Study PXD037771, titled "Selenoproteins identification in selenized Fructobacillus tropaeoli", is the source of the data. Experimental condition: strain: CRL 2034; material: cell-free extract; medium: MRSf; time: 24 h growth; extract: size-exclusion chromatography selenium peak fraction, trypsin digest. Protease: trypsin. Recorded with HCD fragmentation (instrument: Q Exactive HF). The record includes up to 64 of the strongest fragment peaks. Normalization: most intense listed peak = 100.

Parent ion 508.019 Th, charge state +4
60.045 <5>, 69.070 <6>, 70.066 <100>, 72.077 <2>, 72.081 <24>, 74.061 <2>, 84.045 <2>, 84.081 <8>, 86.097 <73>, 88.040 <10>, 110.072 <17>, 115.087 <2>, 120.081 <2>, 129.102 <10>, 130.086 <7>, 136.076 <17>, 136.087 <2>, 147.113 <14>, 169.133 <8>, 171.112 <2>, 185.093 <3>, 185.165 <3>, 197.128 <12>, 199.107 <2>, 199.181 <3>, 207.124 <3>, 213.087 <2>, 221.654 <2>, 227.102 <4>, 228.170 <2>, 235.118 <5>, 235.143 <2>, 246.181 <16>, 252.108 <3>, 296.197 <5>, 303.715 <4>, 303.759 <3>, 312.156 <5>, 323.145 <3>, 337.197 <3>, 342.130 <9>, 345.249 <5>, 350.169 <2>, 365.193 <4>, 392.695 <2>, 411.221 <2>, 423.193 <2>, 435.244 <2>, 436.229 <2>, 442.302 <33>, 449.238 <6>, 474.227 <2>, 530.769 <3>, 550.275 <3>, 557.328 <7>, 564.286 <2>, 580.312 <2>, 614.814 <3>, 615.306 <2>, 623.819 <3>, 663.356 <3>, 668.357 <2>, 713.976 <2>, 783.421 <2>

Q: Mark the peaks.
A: 147.11 is y1; 74.06 is y1(2+); 246.18 is y2; 345.25 is y3; 442.30 is y4; 221.65 is y4(2+); 557.33 is y5; 783.42 is y7; 171.11 is b2; 365.19 is b4; 436.23 is b5; 564.29 is b6; 663.36 is b7; 449.24 is b9(2+); 530.77 is b10(2+); 623.82 is b12(2+); 129.10 is y1-H2O; 130.09 is y1-NH3; 228.17 is y2-H2O; 668.36 is y6-H2O; 614.81 is b12-H2O(2+); 615.31 is b12-NH3(2+); 337.20 is a4; 169.13 is internal VP-CO; 185.09 is internal SP; 197.13 is internal VP; 199.11 is internal PE-CO; 207.12 is internal PH-CO; 213.09 is internal DP; 227.10 is internal PE; 235.12 is internal PH; 252.11 is internal GGH; 296.20 is internal PVV; 312.16 is internal DPV; 323.15 is internal GGHA; 342.13 is internal PED; 350.17 is internal YVS; 411.22 is internal DPVV; 60.05 is imm(S); 70.07 is imm(P); 72.08 is imm(V); 84.05 is imm(E-H2O); 84.08 is imm(K-NH3); 86.10 is imm(L/I); 88.04 is imm(D); 110.07 is imm(H); 136.08 is imm(Y)

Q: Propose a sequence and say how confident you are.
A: IGGHAQVPHYVSPEDPVVK
Confidence in the match: very high

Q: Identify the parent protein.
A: Acetylornithine deacetylase/Succinyl-diaminopimelate desuccinylase or related deacylase (ArgE) (FTRO_0013150, A0A3F3H6M6), residues 377 to 395.

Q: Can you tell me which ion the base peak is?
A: The signal at m/z 70.066 corresponds to imm(P), namely the immonium ion of proline.